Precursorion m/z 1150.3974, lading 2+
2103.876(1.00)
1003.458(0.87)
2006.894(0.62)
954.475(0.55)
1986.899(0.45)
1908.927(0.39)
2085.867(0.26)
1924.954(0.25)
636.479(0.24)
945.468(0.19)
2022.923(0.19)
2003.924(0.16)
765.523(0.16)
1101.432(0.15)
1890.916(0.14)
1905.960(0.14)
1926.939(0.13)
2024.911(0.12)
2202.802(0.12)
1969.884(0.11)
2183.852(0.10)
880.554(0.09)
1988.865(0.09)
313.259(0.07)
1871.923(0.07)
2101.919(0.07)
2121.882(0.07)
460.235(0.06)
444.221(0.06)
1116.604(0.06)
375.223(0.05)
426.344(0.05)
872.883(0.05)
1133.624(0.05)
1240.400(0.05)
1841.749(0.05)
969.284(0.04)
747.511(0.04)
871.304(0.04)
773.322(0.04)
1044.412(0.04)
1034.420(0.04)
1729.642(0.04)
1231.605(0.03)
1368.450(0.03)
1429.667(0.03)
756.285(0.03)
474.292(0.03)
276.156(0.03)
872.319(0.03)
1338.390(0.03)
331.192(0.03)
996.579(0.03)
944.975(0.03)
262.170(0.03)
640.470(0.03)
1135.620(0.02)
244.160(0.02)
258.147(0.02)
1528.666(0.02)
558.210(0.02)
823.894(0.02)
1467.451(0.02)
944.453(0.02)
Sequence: RTADS(+79.97)S(+79.97)SS(+79.97)EDEEEYVVEK
ID confidence: very low, 10%
Lower-ranked matches: RTADS(+79.97)SS(+79.97)S(+79.97)EDEEEYVVEK [very low, 10%]; RTADS(+79.97)SSS(+79.97)EDEEEY(+79.97)VVEK [very low, 5%]; RTADS(+79.97)S(+79.97)S(+79.97)SEDEEEYVVEK [very low, 5%]
The site of the modification is ambiguous.
Ions assigned under the best match: y2-H2O at 258.147, y2 at 276.156, y3 at 375.223, b4 at 444.221, y4 at 474.292, p-H3PO4^2 at 1101.432

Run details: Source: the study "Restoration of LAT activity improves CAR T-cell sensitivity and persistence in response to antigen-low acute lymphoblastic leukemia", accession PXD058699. The sample originates from Homo sapiens. The enzyme used for digestion was trypsin. MS/MS acquired on Q Exactive HF-X. The software merged each recognised isotope cluster into one peak at charge 1.